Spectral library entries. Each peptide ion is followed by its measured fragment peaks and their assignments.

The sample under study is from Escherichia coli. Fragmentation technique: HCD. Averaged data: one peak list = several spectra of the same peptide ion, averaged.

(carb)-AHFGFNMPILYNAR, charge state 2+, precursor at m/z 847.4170
110.072	63	Imm-H
120.081	13	Imm-F
129.102	9	?
136.076	22	Imm-Y
147.113	5	?
171.113	5	?
175.119	19	y1
181.108	11	?
192.077	7	?
209.103	31	?
215.139	5	?
224.114	13	a2
235.083	7	?
252.109	100	b2
257.139	9	HF-CO internal
285.134	14	HF internal
302.564	9	?
347.101	5	?
356.171	11	?
360.198	6	y3
370.150	5	?
371.182	6	a3
399.177	16	b3
456.198	14	b4
523.261	9	y4
603.266	7	b5
636.347	8	y5
674.302	4	?
717.307	10	b6
790.395	12	y13^2
977.523	18	y8
1021.565	5	?
1039.014	8	?
1074.538	5	y9-NH3
1091.564	29	y9
1213.574	7	?
1238.635	17	y10
1278.628	7	y11-NH3
1295.654	79	y11
1442.722	54	y12
Chance of being right: 99%

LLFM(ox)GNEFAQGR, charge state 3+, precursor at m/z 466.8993
104.053	6	Imm-M
110.072	6	?
112.159	3	?
120.081	35	Imm-F
128.499	3	?
129.102	3	?
136.076	4	?
175.119	5	y1
199.180	59	a2
203.118	12	?
227.175	65	b2
232.140	13	y2
233.165	5	LF-CO internal
251.121	24	?
261.159	6	LF internal
279.114	9	?
283.142	3	?
329.222	7	?
336.137	3	?
360.199	9	y3
374.243	26	b3
429.285	2	?
431.235	16	y4
505.225	5	?
562.197	2	?
570.251	2	?
578.304	25	b5
578.763	8	?
691.349	6	?
692.329	4	?
707.346	13	y6
821.389	18	b7
861.384	6	y8-NH3
878.410	100	y8
992.427	3	?
1009.451	63	?
1139.496	3	?
1154.537	3	?
1156.520	65	?
1269.606	4	?
Chance of being right: 99%